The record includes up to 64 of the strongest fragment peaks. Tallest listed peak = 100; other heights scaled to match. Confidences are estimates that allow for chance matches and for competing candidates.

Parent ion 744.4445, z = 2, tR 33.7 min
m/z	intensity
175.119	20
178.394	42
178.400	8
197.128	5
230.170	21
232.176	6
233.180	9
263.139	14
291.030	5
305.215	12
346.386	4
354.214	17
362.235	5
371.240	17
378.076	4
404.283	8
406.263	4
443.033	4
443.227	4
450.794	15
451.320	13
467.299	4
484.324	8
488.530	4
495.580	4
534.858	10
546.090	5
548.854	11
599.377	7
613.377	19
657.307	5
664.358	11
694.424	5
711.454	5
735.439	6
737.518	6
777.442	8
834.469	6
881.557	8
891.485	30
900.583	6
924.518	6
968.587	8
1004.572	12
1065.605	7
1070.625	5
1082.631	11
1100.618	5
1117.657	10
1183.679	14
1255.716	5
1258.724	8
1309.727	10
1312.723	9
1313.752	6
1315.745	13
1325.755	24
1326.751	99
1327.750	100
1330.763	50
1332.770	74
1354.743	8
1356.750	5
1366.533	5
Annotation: 175.119: y1 +R, 371.240: y3 +PV, 484.324: y4 +L, 711.454: y6 +NI, 881.557: y8 +GI, 968.587: y9 +S, 1082.631: y10 +N, 406.263: b1 +[+304.2071]-T, 664.358: b4 +NSG, 777.442: b5 +I, 891.485: b6 +N, 1004.572: b7 +I, 1117.657: b8 +L, 354.214: y3-NH3, 467.299: y4-NH3, 694.424: y6-NH3, 1065.605: y10-NH3, 1100.618: b8-NH3, 735.439: precursor-H2O^2+, 305.215: whole tag
Best hit: [+304.2071]-TNSGINILPVR - 0.99
Mods: a TMTpro tag on the N-terminus
Monoisotopic mass: 1486.8792 Da
Error: -3.2 ppm
Share of listed intensity explained: 23%
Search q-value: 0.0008
Protein: Something about silencing protein 4 (SAS4, Q04003)
Organism: Saccharomyces cerevisiae
Observed mass: 1486.874 Da
Residues whose order the peaks leave open: P9-V10

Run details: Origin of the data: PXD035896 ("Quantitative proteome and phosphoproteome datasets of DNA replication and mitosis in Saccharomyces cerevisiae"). The sample was prepared from Saccharomyces cerevisiae. Sample details: strain: W303; material: cells; genotype: wild type; medium: YEPD (yeast extract, peptone, glucose); method: TMT isobaric labelling. Proteolysis: trypsin. Acquired with HCD fragmentation.